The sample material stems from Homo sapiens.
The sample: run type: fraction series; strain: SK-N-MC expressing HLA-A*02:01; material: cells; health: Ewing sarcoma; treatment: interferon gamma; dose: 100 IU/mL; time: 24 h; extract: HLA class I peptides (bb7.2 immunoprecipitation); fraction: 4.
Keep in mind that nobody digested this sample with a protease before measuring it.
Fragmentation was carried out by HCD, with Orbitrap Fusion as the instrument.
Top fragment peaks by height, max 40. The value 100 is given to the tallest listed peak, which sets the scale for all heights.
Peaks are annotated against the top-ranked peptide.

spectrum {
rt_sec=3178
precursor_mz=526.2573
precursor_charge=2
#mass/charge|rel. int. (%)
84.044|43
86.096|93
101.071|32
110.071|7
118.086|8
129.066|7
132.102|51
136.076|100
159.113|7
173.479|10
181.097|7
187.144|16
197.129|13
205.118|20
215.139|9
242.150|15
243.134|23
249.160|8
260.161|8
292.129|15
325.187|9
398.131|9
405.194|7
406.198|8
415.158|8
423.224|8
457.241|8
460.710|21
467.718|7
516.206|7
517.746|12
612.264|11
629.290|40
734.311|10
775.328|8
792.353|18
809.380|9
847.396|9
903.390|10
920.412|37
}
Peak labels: 84.044 imm Q-NH3, 86.096 imm L/I, 101.071 imm Q, 132.102 y1, 136.076 imm Y, 187.144 a2, 197.129 b2-H2O, 215.139 b2, 242.150 y2-H2O, 243.134 y2-NH3, 260.161 y2, 292.129 YQ internal, 325.187 b3-H2O, 406.198 y3-NH3, 415.158 QNGD internal, 423.224 y3, 457.241 b4, 517.746 parent-NH3++, 612.264 b6-NH3, 629.290 b6, 775.328 b7-NH3, 792.353 b7, 903.390 b8-NH3, 920.412 b8
Plausible peptides:
1. ITQNGDYQL [firm]
PTMs: none | Elemental formula: C45H70N12O17 | Calculated mass: 1050.4982 Da | Error: +1.8 ppm | Intensity explained: 79% | Protein's organism: Homo sapiens | Observed mass: 1050.500 Da